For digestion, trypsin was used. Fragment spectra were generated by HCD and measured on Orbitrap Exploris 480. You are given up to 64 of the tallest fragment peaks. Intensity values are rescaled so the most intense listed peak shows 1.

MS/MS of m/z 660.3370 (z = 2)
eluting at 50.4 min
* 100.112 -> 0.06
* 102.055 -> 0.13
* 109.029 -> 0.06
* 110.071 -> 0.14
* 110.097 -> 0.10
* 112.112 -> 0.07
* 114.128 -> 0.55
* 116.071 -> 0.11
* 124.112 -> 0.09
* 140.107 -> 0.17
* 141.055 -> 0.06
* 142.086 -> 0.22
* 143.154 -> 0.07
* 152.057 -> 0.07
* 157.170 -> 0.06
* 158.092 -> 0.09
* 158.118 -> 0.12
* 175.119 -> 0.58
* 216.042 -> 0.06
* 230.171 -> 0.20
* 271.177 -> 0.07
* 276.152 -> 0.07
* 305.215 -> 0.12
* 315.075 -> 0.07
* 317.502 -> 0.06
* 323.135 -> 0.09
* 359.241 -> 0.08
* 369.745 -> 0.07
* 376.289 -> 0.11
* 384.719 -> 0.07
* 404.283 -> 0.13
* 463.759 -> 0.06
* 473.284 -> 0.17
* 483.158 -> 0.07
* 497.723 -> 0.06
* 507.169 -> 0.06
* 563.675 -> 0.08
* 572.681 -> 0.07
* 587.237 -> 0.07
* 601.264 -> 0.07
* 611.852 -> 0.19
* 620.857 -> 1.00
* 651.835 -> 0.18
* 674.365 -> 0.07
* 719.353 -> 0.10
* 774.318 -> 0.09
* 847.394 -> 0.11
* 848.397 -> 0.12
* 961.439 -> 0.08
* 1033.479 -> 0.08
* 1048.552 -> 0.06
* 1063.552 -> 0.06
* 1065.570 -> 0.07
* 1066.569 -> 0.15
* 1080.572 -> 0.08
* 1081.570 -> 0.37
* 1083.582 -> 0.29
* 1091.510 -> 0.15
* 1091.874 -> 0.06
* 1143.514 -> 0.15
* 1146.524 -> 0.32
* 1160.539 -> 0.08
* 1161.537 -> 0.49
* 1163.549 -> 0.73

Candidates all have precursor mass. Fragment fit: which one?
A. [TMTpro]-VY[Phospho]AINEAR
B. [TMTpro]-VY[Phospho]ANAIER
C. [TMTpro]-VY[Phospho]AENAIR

Option C, [TMTpro]-VY[Phospho]AENAIR.

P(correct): 0.98
Fragment annotation: 175.119 y1; 359.241 y3; 473.284 y4; 404.283 b1; 847.394 b4; 961.439 b5; 158.092 y1-NH3; 271.177 y2-NH3; 376.289 a1; 102.055 imm E; 216.042 imm Y(ph); 305.215 tag ion; 848.397 b4 13C